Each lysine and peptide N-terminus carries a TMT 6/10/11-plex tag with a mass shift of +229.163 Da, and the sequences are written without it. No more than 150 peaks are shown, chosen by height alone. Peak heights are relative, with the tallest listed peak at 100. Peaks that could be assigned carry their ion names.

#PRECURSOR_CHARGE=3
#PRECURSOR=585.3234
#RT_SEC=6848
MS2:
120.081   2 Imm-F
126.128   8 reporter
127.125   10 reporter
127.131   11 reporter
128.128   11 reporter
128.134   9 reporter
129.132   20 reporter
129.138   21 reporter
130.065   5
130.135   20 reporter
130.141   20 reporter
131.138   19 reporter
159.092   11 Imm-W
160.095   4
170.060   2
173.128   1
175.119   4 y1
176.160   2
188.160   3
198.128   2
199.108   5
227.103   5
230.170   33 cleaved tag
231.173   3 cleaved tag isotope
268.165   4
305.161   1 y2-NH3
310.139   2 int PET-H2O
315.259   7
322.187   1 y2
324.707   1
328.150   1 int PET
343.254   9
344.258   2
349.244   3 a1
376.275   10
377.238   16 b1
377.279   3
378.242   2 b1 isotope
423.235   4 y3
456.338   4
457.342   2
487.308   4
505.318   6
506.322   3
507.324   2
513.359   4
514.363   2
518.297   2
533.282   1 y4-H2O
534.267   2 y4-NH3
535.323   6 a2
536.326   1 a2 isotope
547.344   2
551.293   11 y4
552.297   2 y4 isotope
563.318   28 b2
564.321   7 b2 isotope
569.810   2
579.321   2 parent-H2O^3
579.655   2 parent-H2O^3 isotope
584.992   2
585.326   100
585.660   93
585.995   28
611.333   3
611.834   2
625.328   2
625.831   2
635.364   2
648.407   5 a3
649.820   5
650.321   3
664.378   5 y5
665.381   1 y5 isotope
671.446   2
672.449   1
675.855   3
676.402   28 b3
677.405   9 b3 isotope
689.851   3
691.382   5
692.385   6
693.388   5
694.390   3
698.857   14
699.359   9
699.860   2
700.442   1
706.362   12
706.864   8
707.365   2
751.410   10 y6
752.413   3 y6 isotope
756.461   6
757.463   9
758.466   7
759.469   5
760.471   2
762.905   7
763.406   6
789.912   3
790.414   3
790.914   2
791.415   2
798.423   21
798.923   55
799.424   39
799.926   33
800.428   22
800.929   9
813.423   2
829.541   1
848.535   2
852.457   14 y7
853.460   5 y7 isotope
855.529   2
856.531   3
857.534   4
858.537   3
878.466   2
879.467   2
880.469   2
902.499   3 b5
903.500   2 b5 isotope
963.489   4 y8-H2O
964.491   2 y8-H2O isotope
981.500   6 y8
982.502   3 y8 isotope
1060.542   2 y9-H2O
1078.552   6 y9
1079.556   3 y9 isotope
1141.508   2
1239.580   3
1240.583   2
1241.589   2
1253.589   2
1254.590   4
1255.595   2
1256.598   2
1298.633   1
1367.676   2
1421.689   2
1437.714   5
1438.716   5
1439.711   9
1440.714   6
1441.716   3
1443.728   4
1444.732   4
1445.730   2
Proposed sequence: FWLPETSIQTFR
Certainty: 0.99
Formula: C81[13C]4H125N18[15N]O21; Calculated monoisotopic mass: 1752.9402 Da; Matched intensity: 36%; Bond coverage: 11 of 11; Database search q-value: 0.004; Precursor neutral mass: 1752.948 Da

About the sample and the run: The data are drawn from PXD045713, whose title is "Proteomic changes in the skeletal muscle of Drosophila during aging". The sample was taken from Drosophila melanogaster. The sample: run type: fraction series; strain: w1118; material: thorax (skeletal muscle), male; mixed conditions: age 1 week and 8 weeks; fraction: 15. For digestion, trypsin was used. Instrument and fragmentation method: Orbitrap Fusion, HCD.